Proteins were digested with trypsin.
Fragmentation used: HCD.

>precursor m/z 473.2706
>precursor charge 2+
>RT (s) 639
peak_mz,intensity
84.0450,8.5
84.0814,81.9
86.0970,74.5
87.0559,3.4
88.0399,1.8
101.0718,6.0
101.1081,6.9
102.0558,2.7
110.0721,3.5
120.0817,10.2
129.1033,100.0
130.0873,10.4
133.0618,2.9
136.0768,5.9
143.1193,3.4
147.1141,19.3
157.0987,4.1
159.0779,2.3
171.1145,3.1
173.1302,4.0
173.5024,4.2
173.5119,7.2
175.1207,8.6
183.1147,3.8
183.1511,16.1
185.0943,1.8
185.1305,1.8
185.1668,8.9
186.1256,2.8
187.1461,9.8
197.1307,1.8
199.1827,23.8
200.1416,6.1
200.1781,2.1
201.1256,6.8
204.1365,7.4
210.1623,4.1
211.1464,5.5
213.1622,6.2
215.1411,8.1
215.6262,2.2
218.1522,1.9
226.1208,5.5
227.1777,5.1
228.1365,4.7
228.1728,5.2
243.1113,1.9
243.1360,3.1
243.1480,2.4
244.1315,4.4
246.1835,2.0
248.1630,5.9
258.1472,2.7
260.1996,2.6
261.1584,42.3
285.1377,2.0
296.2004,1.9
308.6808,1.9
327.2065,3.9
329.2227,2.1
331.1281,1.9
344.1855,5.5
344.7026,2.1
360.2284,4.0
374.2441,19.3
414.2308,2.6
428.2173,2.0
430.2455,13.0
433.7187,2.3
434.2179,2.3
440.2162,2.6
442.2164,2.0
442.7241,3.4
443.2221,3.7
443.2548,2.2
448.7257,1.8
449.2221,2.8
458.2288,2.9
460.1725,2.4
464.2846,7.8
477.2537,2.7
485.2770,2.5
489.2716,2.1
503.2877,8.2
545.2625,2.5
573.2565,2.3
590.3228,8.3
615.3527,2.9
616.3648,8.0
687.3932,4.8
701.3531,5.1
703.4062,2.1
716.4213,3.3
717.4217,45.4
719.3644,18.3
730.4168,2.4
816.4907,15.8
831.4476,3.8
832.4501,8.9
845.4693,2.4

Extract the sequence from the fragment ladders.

The neutral mass of the precursor (m/z 473.2706, 2+) is 944.527 Da.

y-ion ladder, read starting at the C-terminus, from H2O plus a proton (19.018):
y1 147.1141: +128.0963 = K
y2 260.1996: +113.0855 = L/I
y3 374.2441: +114.0445 = N
y4 489.2716: +115.0275 = D
y5 590.3228: +101.0512 = T
y6 719.3644: +129.0416 = E
y7 832.4501: +113.0857 = L/I
Last y ion to whole peptide (MH+): 113.08 = L/I

For the matched peptide, IIETDNLK, the calculated mass is 944.518 Da. Caveat: nothing in these steps tells L from I.

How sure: 0.99
Marked peaks:
m/z 84.0450: imm. E-18
m/z 84.0814: imm. K-17
m/z 86.0970: imm. L/I
m/z 87.0559: imm. N
m/z 88.0399: imm. D
m/z 101.1081: imm. K
m/z 102.0558: imm. E
m/z 129.1033: y1-18
m/z 130.0873: y1-17
m/z 147.1141: y1
m/z 199.1827: a2
m/z 227.1777: b2
m/z 260.1996: y2
m/z 331.1281: int TDN
m/z 344.1855: int IET
m/z 374.2441: y3
m/z 460.1725: int ETDN
m/z 489.2716: y4
m/z 590.3228: y5
m/z 701.3531: y6-18
m/z 719.3644: y6
m/z 832.4501: y7
Probable co-eluting peptide: KVTLELGGK (2+, m/z 472.80): y2 204.1365, b2 228.1728, y3 261.1584, b3 329.2227, y5 503.2877, y7 717.4217, y8 816.4907